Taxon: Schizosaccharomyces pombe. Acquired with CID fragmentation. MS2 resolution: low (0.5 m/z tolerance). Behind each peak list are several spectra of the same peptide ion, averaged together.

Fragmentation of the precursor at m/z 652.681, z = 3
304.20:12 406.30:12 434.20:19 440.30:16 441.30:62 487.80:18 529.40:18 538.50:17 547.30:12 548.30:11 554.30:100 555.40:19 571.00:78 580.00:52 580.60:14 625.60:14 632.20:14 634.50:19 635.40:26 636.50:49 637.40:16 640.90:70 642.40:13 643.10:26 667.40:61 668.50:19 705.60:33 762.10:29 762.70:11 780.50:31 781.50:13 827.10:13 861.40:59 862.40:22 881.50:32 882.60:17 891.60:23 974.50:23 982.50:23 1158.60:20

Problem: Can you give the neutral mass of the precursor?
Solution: Neutral mass = 3 × (m/z − 1.00728) = 1955.021 Da.

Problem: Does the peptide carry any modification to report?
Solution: Yes, the following: cyclisation to pyroglutamate on Q1.

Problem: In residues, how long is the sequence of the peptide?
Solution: Length: 17 residues.

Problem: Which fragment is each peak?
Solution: 304.20 = y2 +ER | 441.30 = y3 +H | 554.30 = y4 +L | 667.40 = y5 +L | 780.50 = y6 +L | 881.50 = y7 +T | 982.50 = y8 +T | 705.60 = y12++ | 762.10 = y13++ +I | 434.20 = b4 | 547.30 = b5 +I | 861.40 = b8 +DAQ | 974.50 = b9 +L | 487.80 = b9++ | 538.50 = b10++ +T | 827.10 = b15++ | 891.60 = b16++ +E | 1158.60 = b11-H2O | 580.00 = b11-H2O++ | 636.50 = b12-H2O++ | 529.40 = b10-H2O++ or b5-H2O | 555.40 = y4 isotope | 668.50 = y5 isotope | 781.50 = y6 isotope | 862.40 = b8 isotope | 882.60 = y7 isotope

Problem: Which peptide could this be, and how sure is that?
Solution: Q[Gln->pyro-Glu]NAHIDAQLTTLLLHER
Certainty: 0.99
Alternative assignments: -

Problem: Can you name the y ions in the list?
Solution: y2, y3, y4, y5, y6, y7, y8, y12 and y13.